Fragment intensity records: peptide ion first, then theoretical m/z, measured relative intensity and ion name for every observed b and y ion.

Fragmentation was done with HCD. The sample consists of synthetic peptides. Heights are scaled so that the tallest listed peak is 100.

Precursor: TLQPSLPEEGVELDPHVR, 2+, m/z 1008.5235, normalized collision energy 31
175.119  42 = y1,
215.139  20 = b2,
343.198  26 = b3,
411.246  7 = y3,
440.250  2 = b4,
508.299  95 = y4,
527.282  8 = b5,
623.326  6 = y5,
640.366  24 = b6,
688.844  13 = y12²⁺,
736.410  8 = y6,
737.419  11 = b7,
745.386  10 = y13²⁺,
837.428  47 = y15²⁺,
865.453  13 = y7,
866.462  5 = b8,
901.458  6 = y16²⁺,
1021.543  3 = y9,
1150.585  12 = y10,
1151.594  9 = b11,
1279.628  2 = y11,
1280.637  3 = b12,
1376.680  100 = y12,
1673.849  19 = y15

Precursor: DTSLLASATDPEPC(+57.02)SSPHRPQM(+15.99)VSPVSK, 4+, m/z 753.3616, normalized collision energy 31
147.113  46 = y1,
217.082  46 = b2,
234.145  27 = y2,
304.114  62 = b3,
333.213  2 = y3,
382.205  4 = y7²⁺,
382.210  4 = y10³⁺,
417.198  100 = b4,
430.266  12 = y4,
446.234  3 = y8²⁺,
517.298  9 = y5,
518.268  14 = y14³⁺,
530.282  51 = b5,
572.811  5 = y10²⁺,
601.319  38 = b6,
616.366  6 = y6,
688.351  41 = b7,
689.867  31 = y12²⁺,
733.383  28 = y13²⁺,
751.353  4 = y20³⁺,
759.388  26 = b8,
776.899  28 = y14²⁺,
856.914  7 = y15²⁺,
860.436  3 = b9,
865.416  7 = y24³⁺,
891.460  14 = y8,
933.912  1 = b18²⁺,
955.445  43 = b27³⁺,
988.513  36 = y9,
1076.001  2 = y19²⁺,
1241.078  5 = y23²⁺,
1378.726  1 = y12

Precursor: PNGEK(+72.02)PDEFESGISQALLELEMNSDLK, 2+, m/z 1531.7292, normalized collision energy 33
147.113  19 = y1,
212.103  19 = b2,
260.197  36 = y2,
269.124  32 = b3,
375.224  12 = y3,
398.167  69 = b4,
462.256  26 = y4,
576.299  22 = y5,
598.283  100 = b5,
707.339  47 = y6,
810.363  21 = b7,
836.382  44 = y7,
949.466  48 = y8,
1078.509  38 = y9,
1191.593  22 = y10,
1304.677  22 = y11

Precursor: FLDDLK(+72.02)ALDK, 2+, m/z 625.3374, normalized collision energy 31
147.113  30 = y1,
261.160  45 = b2,
262.140  25 = y2,
323.692  3 = y5²⁺,
375.224  16 = y3,
376.187  7 = b3,
380.234  5 = y6²⁺,
446.261  25 = y4,
491.214  6 = b4,
495.261  4 = y8²⁺,
646.377  29 = y5,
759.461  28 = y6,
874.488  19 = y7,
989.515  100 = y8,
1102.599  13 = y9

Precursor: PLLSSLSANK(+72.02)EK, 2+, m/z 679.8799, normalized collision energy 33
147.113  19 = y1,
211.144  100 = b2,
276.155  5 = y2,
324.228  19 = b3,
476.271  10 = y3,
498.292  5 = b5,
590.314  16 = y4,
631.354  7 = y11²⁺,
661.352  27 = y5,
748.384  57 = y6,
861.468  22 = y7,
948.500  30 = y8,
1035.532  82 = y9,
1148.616  86 = y10,
1261.700  14 = y11

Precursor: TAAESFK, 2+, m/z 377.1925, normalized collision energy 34
147.113  100 = y1,
294.181  75 = y2,
381.213  89 = y3,
510.256  43 = y4,
607.272  5 = b6

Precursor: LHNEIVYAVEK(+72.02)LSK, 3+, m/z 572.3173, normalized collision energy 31
147.113  72 = y1,
234.145  53 = y2,
251.150  34 = b2,
304.164  13 = b5²⁺,
347.229  15 = y3,
353.698  21 = b6²⁺,
365.193  16 = b3,
388.232  20 = y6²⁺,
423.750  3 = y7²⁺,
435.229  3 = b7²⁺,
470.748  10 = b8²⁺,
494.236  61 = b4,
520.282  11 = b9²⁺,
547.345  19 = y4,
554.816  7 = y9²⁺,
607.320  100 = b5,
611.358  4 = y10²⁺,
676.388  69 = y5,
706.388  96 = b6,
741.404  2 = b12²⁺,
775.456  76 = y6,
846.493  47 = y7,
869.452  28 = b7,
940.489  2 = b8,
1009.556  18 = y8,
1108.625  2 = y9

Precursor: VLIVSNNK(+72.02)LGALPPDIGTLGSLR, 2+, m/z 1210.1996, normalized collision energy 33
175.119  5 = y1,
213.160  16 = b2,
288.203  2 = y2,
326.244  11 = b3,
375.235  2 = y3,
425.312  2 = b4,
432.257  5 = y4,
512.344  1 = b5,
545.341  2 = y5,
563.317  1 = y11²⁺,
646.388  1 = y6,
703.410  8 = y7,
740.430  2 = b7,
816.494  28 = y8,
931.521  7 = y9,
940.546  5 = b8,
1028.573  6 = y10,
1047.581  1 = y20²⁺,
1053.630  1 = b9,
1066.602  1 = b21²⁺,
1125.626  100 = y11,
1181.689  1 = b11,
1238.710  14 = y12,
1309.747  6 = y13,
1366.769  25 = y14,
1479.853  14 = y15,
1679.969  2 = y16,
1794.012  2 = y17,
1908.055  1 = y18,
1995.087  3 = y19